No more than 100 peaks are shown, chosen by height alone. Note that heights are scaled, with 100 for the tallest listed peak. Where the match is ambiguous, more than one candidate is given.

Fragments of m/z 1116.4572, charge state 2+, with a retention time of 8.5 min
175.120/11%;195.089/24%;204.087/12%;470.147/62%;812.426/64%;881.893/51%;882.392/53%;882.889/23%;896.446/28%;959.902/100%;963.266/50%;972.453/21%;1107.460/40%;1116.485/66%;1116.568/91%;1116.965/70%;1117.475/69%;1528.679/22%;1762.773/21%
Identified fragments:
175.12: y_1+
812.43: y_8+
972.45: y_9+
1528.68: y_14+
1762.77: y_16+
881.89: y_16++
195.09: b_2+
470.15: b_4+
1107.46: parent-H2O++
882.39: y_16++ isotope
882.89: y_16++ 2nd isotope
Peptide: GHC(cam)DPHTGHC(cam)TC(cam)PPGLSGER
Probability correct: 0.90
Modifications: carbamidomethylation on C3, carbamidomethylation on C10 and carbamidomethylation on C12; Elemental formula: C88H134N32O31S3; Theoretical neutral mass: 2230.9055 Da; Error: -2.5 ppm; Cleavages seen: 6 of 19; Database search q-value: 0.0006; Neutral mass: 2230.900 Da

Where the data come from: The biological material was derived from Mus musculus. The sample: strain: GAN-KP gastric cancer cells; material: extracellular vesicles from conditioned medium. The proteins had been digested by trypsin. The spectra were recorded on Q Exactive.